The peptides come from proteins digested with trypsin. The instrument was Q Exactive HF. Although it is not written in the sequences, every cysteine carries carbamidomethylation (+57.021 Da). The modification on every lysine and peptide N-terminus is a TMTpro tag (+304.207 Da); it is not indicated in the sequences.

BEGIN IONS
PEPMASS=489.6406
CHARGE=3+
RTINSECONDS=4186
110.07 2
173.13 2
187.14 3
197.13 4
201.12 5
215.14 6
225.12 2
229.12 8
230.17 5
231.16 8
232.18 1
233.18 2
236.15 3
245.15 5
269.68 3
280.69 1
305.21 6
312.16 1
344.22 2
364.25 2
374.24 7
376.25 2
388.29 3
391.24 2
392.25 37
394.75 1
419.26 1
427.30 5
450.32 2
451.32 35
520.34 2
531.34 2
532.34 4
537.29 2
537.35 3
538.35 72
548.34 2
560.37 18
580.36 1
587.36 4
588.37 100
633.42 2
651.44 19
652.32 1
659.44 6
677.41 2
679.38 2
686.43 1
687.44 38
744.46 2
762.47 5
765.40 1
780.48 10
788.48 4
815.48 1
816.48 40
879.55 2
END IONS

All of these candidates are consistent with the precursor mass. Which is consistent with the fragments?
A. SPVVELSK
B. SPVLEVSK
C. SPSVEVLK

SPVVELSK, labeled A. Looking at matched b and y ions, we get 10 for A, 6 for B and 2 for C.

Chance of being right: 0.99
Labelled peaks: 451.32 y_1, 538.35 y_2, 269.68 y_2 2+, 651.44 y_3, 780.48 y_4, 879.55 y_5, 392.25 b_1, 588.37 b_3, 687.44 b_4, 816.48 b_5, 520.34 y_2-H2O, 633.42 y_3-H2O, 762.47 y_4-H2O, 364.25 a_1, 560.37 a_3, 659.44 a_4, 788.48 a_5, 173.13 internal-LS-CO, 197.13 internal-PV, 201.12 internal-LS, 229.12 internal-VE, 305.21 intact tag